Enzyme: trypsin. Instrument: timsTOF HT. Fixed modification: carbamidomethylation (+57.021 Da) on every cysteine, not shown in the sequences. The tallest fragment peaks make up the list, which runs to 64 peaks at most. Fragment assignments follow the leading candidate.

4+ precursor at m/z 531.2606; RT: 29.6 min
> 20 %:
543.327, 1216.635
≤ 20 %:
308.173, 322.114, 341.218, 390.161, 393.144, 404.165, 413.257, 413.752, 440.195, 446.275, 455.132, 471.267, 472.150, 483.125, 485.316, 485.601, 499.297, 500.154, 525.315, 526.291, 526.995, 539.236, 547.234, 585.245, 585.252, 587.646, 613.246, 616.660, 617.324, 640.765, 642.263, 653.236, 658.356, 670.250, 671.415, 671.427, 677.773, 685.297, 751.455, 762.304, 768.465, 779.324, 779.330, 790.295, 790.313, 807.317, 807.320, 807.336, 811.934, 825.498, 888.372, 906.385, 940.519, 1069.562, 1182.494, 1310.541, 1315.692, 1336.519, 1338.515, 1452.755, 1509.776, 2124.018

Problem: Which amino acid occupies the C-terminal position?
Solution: It is arginine (R).

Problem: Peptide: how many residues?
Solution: Residues: 19.

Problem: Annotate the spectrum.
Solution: 446.28 = y4, 543.33 = y5, 671.42 = y6, 768.47 = y7, 825.50 = y8, 413.26 = y8(2+), 940.52 = y9, 1069.56 = y10, 1216.64 = y11, 1315.69 = y12, 658.36 = y12(2+), 1452.76 = y13, 1509.78 = y14, 811.93 = y15(2+), 500.15 = b4, 613.25 = b5, 670.25 = b6, 807.32 = b7, 404.17 = b7(2+), 906.39 = b8, 1182.49 = b10, 677.77 = b12(2+), 525.32 = y5-18, 526.29 = y5-17, 751.46 = y7-17, 888.37 = b8-18, 1336.52 = b12-18, 585.25 = a5, 642.26 = a6, 779.32 = a7, 527.00 = precursor-17(4+), 308.17 = internal HLG

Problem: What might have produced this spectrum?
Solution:
- CDSHLGHVFEDGPKPTGLR (confident, 99%)

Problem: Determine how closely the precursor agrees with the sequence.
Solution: From the calculated m/z, 531.2588, an error of +3.4 ppm follows.

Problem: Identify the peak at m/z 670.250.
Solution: m/z 670.250 is b6: the first 6 residues (CDSHLG), charge 1+.

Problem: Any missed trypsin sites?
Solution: Missed cleavages: none.

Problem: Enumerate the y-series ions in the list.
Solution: y4, y5, y6, y7, y8, y9, y10, y11, y12, y13, y14 and y15.